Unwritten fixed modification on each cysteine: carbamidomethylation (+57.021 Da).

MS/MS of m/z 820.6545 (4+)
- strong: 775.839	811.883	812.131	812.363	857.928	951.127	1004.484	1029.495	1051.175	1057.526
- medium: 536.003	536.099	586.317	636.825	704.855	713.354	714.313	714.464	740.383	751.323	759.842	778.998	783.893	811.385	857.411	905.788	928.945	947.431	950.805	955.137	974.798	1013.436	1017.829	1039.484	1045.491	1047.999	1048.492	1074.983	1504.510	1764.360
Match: KTEAPAAAGPEAKSDAAPAASDSKPSSAEPAPSSK, probability 0.90
Elemental formula: C137H223N39O54
Calculated mass: 3278.5903 Da
Mass error: -0.4 ppm
Bonds covered: 9 of 34
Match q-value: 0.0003
Source protein: Brain acid soluble protein 1 (Basp1, Q91XV3)
Protein positions: 147-181
Taxon: Mus musculus
Observed mass: 3278.589 Da
Order taken from the database: T2-A4, P5-A8, G9-K13, S14-A17, P18-D22, P25-E29, P30-K35
Fragment matches:
586.317,y6
636.825,y13++
740.383,b8
783.893,b17++
857.411,y18++
950.805,y31+++
1004.484,b22++
1029.495,y22++
1039.484,b23-NH3++
1047.999,b23++
1048.492,b23++ iso1
1051.175,y34+++
1057.526,y11

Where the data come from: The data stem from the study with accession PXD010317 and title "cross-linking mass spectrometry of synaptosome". Organism: Mus musculus. Synaptosomes/microsomes isolated by sucrose-gradient centrifugation, cross-linked with 1 mM DSSO, reduced, alkylated, Lys-C/trypsin digested, SCX fractionated; C18 reversed-phase LC on Orbitrap with CID-MS2-MS3-ETD-MS2 acquisition. Conditions of this sample: run type: fraction series; strain: C57BL/6; material: hippocampus; extract: synaptosome fraction; treatment: DSSO cross-linking; fraction: SCX fraction 19. Proteolytic enzyme: trypsin. The spectra come from LTQ Orbitrap Elite, and fragmentation was by CID.